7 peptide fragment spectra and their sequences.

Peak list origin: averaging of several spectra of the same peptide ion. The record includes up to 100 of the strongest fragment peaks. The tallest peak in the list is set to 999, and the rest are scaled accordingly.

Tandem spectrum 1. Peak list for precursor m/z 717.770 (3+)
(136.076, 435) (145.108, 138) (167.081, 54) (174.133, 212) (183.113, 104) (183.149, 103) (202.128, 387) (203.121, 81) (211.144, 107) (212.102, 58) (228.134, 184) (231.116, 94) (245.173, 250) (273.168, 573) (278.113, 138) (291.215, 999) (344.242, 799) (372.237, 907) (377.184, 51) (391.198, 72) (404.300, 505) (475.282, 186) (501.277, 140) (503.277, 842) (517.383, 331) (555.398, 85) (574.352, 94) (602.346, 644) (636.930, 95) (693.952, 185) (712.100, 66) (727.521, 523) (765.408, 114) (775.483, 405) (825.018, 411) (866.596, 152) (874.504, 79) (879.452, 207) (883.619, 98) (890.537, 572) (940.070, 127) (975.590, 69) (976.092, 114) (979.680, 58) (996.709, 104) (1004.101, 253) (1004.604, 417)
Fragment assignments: 291.215: y1; 372.237: b3; 503.277: b4; 344.242: a3; 602.346: b5; 273.168: b2; 890.537: y13 2+; 727.521: y5; 404.300: y2; 136.076: imm(Y); 825.018: y12 2+; 775.483: y11 2+; 202.128: b1; 517.383: y3; 245.173: a2; 174.133: a1; 879.452: b7; 475.282: a4; 693.952: y10 2+; 866.596: y6-NH3; 278.113: internal YN; 145.108: intact tag; 940.070: y14 2+; 765.408: b6; 976.092: y15 2+ M+1; 211.144: internal PI; 996.709: y7; 183.149: internal PI-CO; 883.619: y6; 636.930: y9 2+; 231.116: internal VM; 574.352: a5; 555.398: y8 2+; 203.121: internal VM-CO; 874.504: b14 2+; 391.198: internal NYI; 975.590: y15 2+; 712.100: precursor-NH3 3+; 979.680: y7-NH3; 377.184: internal VYN
Suggested sequence: [+144.1021]-GAVMVYNYIIRPILLK[+144.1021] (prob. 0.99)
Elemental formula: C97[13C]6H171N23[15N]2O22S

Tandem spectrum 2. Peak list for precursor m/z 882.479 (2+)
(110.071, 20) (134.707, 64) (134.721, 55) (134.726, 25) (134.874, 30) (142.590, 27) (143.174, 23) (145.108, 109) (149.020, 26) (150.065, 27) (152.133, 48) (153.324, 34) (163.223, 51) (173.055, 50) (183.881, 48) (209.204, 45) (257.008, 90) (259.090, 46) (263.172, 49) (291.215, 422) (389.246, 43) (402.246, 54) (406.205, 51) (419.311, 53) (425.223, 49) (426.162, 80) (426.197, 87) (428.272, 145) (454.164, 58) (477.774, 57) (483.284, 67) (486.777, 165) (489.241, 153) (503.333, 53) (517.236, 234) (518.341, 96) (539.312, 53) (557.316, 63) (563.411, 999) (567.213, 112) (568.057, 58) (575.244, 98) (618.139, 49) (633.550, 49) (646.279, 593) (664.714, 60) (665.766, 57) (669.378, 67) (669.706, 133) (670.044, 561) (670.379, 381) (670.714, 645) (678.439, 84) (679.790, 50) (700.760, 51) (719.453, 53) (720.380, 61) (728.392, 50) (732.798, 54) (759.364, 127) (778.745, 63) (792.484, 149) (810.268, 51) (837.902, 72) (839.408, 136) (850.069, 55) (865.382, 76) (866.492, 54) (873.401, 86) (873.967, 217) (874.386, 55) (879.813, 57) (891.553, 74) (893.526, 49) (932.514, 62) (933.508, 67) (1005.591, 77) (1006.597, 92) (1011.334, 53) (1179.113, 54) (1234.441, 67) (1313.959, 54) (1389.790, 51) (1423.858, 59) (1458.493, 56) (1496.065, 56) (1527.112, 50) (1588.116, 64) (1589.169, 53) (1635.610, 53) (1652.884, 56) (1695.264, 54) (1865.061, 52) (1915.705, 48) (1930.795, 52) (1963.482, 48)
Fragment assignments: 563.411: y2; 646.279: b4; 291.215: y1; 517.236: b3; 873.967: precursor-NH3 2+; 489.241: a3; 792.484: y4; 759.364: b5; 145.108: intact tag; 1006.597: y6 M+1; 873.401: b6; 678.439: y3; 1005.591: y6; 891.553: y5
Suggested sequence: [+144.1021]-ENEEINVNDK[+144.1021]K[+144.1021] (prob. 0.99)
Elemental formula: C66[13C]9H126N19[15N]3O26

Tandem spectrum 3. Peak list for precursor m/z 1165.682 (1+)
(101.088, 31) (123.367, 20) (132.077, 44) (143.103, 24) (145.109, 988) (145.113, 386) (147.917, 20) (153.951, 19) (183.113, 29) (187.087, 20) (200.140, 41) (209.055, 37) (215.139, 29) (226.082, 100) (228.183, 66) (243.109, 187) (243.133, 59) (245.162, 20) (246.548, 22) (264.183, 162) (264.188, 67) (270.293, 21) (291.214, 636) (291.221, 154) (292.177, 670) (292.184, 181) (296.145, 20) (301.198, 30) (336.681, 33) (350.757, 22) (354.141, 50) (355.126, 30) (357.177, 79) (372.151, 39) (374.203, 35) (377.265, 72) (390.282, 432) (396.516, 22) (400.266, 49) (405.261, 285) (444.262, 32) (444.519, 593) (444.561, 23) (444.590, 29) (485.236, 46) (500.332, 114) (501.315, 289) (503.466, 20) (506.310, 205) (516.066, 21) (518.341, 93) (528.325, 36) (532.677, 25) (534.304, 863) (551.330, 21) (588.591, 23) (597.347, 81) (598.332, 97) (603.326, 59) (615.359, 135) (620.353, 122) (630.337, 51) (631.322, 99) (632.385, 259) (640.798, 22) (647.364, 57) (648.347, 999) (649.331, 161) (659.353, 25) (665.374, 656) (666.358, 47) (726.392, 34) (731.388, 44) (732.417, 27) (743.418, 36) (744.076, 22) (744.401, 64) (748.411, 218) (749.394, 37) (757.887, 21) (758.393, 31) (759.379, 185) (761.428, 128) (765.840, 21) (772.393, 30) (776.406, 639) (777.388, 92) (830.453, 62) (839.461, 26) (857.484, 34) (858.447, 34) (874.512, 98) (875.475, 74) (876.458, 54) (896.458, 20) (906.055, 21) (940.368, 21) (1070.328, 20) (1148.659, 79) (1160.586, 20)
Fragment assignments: 648.347: b4; 145.109: intact tag; 534.304: b3; 292.177: b1; 776.406: b5; 291.214: y1; 390.282: y2; 405.261: b2; 632.385: y4; 748.411: a5; 506.310: a3; 243.109: internal NQ; 759.379: b5-NH3; 264.183: a1; 615.359: y4-NH3; 761.428: y5; 620.353: a4; 500.332: y3-H2O; 631.322: b4-NH3; 874.512: y6; 518.341: y3; 1148.659: precursor-NH3; 357.177: internal LEN; 875.475: b6; 377.265: a2; 744.401: y5-NH3; 243.133: internal LE; 630.337: b4-H2O; 354.141: internal ENQ-H2O; 485.236: internal LENQ; 372.151: internal ENQ; 743.418: y5-H2O; 858.447: b6-NH3; 758.393: b5-H2O; 215.139: internal LE-CO
Suggested sequence: [+144.1021]-FLENQVK[+144.1021] (prob. 0.99)
Elemental formula: C48[13C]6H88N12[15N]2O14

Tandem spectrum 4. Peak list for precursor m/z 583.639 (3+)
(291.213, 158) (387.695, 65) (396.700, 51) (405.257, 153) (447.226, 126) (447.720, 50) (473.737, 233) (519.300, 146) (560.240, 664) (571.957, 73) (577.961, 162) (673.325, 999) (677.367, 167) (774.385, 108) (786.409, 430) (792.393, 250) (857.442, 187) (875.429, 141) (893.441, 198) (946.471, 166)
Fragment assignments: 673.325: b5; 560.240: b4; 786.409: b6; 473.737: y8-NH3 2+; 857.442: b7; 677.367: y5; 946.471: y8-NH3; 577.961: precursor-NH3 3+; 291.213: y1; 405.257: y2; 519.300: y3; 875.429: y7-NH3; 774.385: y13 2+; 387.695: y6-NH3 2+
Suggested sequence: [+144.1021]-GNEDLLATNGTNNK[+144.1021] (prob. 0.99)
Elemental formula: C66[13C]6H121N21[15N]2O27

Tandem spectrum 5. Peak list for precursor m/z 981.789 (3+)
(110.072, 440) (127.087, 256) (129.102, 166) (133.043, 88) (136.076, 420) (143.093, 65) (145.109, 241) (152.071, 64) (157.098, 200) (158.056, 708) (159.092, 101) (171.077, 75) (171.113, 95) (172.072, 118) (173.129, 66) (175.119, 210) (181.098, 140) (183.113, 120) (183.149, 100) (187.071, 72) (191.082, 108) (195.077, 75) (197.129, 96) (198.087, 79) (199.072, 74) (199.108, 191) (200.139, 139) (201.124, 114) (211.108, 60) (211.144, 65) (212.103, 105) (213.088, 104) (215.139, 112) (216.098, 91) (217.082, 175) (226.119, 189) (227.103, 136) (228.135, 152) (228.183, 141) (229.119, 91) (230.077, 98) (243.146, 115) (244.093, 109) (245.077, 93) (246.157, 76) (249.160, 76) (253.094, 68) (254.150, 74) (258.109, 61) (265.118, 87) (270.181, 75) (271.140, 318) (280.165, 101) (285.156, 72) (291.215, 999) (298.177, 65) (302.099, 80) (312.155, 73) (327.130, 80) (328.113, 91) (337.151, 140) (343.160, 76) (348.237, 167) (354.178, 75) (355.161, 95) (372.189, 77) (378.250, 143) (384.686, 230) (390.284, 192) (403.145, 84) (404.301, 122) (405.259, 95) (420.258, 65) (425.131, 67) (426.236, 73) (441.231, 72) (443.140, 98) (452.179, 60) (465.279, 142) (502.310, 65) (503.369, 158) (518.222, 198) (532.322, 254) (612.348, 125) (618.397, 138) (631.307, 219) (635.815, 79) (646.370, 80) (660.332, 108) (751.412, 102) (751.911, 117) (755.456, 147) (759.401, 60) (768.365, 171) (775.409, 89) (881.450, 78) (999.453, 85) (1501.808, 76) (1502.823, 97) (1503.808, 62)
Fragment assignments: 291.215: y1; 110.072: imm(H); 136.076: imm(Y); 145.109: intact tag; 384.686: b5 2+; 631.307: b4; 518.222: b3; 768.365: b5; 378.250: y2; 465.279: y3; 612.348: y4; 159.092: imm(W); 775.409: y5; 133.043: imm(C(cam)); 635.815: b9 2+; 881.450: b6; 441.231: b6 2+
Suggested sequence: [+144.1021]-DEEIHLFQNPEYWC[+57.0215]YYFSSK[+144.1021] (prob. 0.99)
Elemental formula: C132[13C]6H187N29[15N]2O39S

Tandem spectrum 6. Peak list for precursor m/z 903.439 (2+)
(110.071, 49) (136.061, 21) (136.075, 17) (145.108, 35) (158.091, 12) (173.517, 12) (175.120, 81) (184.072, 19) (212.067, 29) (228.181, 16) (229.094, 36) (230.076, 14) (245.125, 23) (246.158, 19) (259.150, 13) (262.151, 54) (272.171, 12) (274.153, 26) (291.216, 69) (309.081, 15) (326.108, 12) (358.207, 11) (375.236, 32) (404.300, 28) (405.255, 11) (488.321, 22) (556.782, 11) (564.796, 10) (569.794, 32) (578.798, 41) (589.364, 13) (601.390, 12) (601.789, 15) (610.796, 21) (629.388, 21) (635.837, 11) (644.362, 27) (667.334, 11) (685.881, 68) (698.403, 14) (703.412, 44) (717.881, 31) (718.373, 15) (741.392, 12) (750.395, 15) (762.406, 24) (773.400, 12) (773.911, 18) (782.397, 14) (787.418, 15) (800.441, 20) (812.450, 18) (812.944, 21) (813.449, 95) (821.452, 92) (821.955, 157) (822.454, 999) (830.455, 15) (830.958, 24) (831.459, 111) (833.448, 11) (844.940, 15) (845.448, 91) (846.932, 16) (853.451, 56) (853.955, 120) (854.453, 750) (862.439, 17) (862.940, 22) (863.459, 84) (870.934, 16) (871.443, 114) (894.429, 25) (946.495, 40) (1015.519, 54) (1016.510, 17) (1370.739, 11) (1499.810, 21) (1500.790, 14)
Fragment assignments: 854.453: precursor-H3PO4 2+; 871.443: precursor-CH4SO 2+; 175.120: y1; 262.151: y2; 1015.519: y9-H3PO4; 703.412: y6; 946.495: y8; 145.108: intact tag; 375.236: y3; 717.881: y11-H3PO4 2+; 644.362: y10-H3PO4 2+; 274.153: b1; 894.429: precursor-H2O 2+; 762.406: b4-H3PO4; 245.125: y2-NH3; 488.321: y4; 610.796: b8-H3PO4 2+; 629.388: b3-CH4SO; 246.158: a1; 1016.510: y9-H3PO4 M+1; 718.373: y11-H3PO4 2+ M+1; 589.364: y5; 158.091: y1-NH3; 358.207: y3-NH3; 667.334: b9-H3PO4 2+
Suggested sequence: [+144.1021]-EM[+15.9949]K[+144.1021]S[+79.9663]NENTIISR (prob. 0.99)
Elemental formula: C65[13C]6H125N20[15N]2O28PS

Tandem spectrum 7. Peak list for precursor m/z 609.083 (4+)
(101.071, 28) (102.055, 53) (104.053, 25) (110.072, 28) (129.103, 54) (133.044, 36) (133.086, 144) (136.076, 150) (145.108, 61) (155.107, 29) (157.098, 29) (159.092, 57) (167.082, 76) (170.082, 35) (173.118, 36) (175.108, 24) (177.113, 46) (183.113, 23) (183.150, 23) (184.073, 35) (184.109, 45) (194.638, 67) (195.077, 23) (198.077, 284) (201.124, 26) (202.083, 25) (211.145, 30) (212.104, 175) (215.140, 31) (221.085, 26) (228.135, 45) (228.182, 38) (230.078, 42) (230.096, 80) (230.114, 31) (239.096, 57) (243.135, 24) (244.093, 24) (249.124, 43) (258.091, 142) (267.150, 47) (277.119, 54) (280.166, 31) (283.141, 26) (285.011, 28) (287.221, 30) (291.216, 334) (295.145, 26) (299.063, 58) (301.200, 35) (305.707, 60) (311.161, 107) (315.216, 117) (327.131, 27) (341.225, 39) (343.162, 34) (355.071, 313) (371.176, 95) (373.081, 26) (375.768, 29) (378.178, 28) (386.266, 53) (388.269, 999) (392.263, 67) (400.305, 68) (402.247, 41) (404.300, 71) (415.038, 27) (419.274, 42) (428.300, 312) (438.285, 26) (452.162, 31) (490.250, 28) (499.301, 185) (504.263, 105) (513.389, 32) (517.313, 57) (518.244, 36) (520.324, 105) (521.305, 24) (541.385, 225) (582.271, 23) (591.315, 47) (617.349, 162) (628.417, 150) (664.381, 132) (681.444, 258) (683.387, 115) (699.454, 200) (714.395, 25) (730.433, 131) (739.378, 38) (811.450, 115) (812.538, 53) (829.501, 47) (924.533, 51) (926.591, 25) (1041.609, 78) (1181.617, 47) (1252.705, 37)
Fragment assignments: 388.269: y2; 291.216: y1; 428.300: b3; 681.444: b6-H2O; 541.385: b4; 699.454: b6; 499.301: y3-H2O; 212.104: internal PN; 628.417: b5; 258.091: internal PC[+57.0215]; 664.381: y4; 315.216: b2; 811.450: y5; 371.176: internal PC[+57.0215]L; 230.096: internal PC[+57.0215]-CO; 1041.609: b9; 400.305: a3; 194.638: y2 2+; 145.108: intact tag; 517.313: y3; 277.119: internal FE; 812.538: b7; 102.055: imm(E); 924.533: y6; 267.150: internal FF-CO; 591.315: y8 2+; 1181.617: y8; 228.135: internal IN; 184.109: internal PN-CO; 249.124: internal FE-CO; 230.078: internal ND; 1252.705: b11; 133.044: imm(C(cam)); 518.244: internal PC[+57.0215]LF; 343.162: internal IND; 513.389: a4; 287.221: a2; 327.131: internal NDP; 201.124: internal LS; 295.145: internal FF; 202.083: internal ND-CO; 183.113: internal LS-H2O; 582.271: internal PNPC[+57.0215]L
Suggested sequence: [+144.1021]-GLLLSAINDPNPC[+57.0215]LFFEPK[+144.1021] (prob. 0.99)
Elemental formula: C107[13C]6H177N25[15N]2O30S

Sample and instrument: Species sampled: Plasmodium falciparum. Acquired with HCD fragmentation.